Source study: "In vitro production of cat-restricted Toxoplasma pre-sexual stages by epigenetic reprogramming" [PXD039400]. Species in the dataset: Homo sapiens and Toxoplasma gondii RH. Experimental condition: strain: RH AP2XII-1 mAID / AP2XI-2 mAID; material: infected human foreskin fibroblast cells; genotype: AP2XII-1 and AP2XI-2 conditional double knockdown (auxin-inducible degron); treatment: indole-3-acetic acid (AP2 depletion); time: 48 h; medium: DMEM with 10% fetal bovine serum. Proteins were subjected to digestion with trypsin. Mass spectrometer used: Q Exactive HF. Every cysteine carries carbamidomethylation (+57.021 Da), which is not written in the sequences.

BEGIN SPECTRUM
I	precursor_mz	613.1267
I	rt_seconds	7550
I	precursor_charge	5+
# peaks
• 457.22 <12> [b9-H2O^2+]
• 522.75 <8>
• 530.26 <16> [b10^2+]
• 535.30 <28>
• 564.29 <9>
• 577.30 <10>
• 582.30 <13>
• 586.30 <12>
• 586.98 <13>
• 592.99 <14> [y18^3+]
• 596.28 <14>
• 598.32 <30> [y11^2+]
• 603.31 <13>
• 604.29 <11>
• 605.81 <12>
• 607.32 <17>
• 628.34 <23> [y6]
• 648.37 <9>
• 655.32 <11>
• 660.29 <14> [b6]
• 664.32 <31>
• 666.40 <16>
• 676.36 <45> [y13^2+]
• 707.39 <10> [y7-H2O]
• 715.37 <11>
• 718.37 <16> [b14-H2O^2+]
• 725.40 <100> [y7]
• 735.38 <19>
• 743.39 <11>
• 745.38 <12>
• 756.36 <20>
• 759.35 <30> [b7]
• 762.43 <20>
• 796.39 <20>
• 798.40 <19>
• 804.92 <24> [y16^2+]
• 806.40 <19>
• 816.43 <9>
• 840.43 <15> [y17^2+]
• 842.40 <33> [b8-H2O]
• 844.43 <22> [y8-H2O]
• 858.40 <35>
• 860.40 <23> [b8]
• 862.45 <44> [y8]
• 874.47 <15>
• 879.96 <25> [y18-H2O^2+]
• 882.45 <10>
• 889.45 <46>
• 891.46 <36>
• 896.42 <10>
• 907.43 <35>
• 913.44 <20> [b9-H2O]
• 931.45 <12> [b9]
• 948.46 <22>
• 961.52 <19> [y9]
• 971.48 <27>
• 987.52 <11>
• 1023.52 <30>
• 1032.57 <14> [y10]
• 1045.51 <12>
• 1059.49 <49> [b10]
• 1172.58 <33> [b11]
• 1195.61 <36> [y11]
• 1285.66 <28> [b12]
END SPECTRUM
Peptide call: SEEKGEVTAQLLPAGTVGVYAVHPGSVHTK (confidence 99%)
Modified residues: none | Molecular formula: C135H217N37O44 | Calculated monoisotopic mass: 3060.5880 Da | Error: +3.0 ppm | Matched intensity: 51% | Backbone bonds with an ion: 16 of 29 | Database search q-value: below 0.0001 | Precursor neutral mass: 3060.597 Da